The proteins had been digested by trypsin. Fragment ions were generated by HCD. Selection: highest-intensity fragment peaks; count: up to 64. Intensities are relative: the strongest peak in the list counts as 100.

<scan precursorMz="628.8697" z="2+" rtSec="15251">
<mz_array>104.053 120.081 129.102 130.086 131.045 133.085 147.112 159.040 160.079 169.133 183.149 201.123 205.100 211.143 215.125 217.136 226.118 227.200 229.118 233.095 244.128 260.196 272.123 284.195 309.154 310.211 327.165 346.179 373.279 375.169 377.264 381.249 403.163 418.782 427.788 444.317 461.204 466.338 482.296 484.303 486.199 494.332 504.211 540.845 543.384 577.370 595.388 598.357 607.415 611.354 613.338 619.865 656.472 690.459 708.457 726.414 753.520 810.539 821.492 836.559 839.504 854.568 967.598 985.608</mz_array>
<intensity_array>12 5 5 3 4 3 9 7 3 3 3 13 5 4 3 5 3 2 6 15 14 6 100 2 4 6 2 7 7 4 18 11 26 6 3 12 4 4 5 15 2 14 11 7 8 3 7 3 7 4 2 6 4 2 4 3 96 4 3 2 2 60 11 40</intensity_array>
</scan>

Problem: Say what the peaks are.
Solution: 104.05 is imm. M | 129.10 is y1-H2O | 130.09 is y1-NH3 | 131.05 is a1 | 147.11 is y1 | 159.04 is b1 | 183.15 is internal PL-CO | 205.10 is internal MT-CO | 211.14 is internal PL | 233.10 is internal MT | 244.13 is a2 | 260.20 is y2 | 272.12 is b2 | 284.20 is internal LVA | 310.21 is internal PLV | 346.18 is internal IMT | 373.28 is y3 | 375.17 is a3 | 377.26 is y7²⁺ | 381.25 is internal PLVA | 403.16 is b3 | 418.78 is y8-H2O²⁺ | 427.79 is y8²⁺ | 444.32 is y4 | 484.30 is y9-H2O²⁺ | 486.20 is b4-H2O | 494.33 is internal PLVAL | 504.21 is b4 | 540.85 is y10-H2O²⁺ | 543.38 is y5 | 607.42 is internal PLVALL | 619.87 is parent-H2O²⁺ | 656.47 is y6 | 753.52 is y7 | 836.56 is y8-H2O | 854.57 is y8 | 967.60 is y9-H2O | 985.61 is y9

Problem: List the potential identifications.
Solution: [+43.0058]-DIMTPLVALLK
Conf.: 0.99

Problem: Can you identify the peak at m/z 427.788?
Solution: m/z 427.788 is identified as y8²⁺, representing the last 8 residues (TPLVALLK), charge 2+.

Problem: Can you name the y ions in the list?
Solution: y1, y2, y3, y4, y5, y6, y7, y8 and y9.

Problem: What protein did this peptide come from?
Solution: HEAT repeat-containing protein 3 (HEATR3, Q7Z4Q2), residues 122 to 132.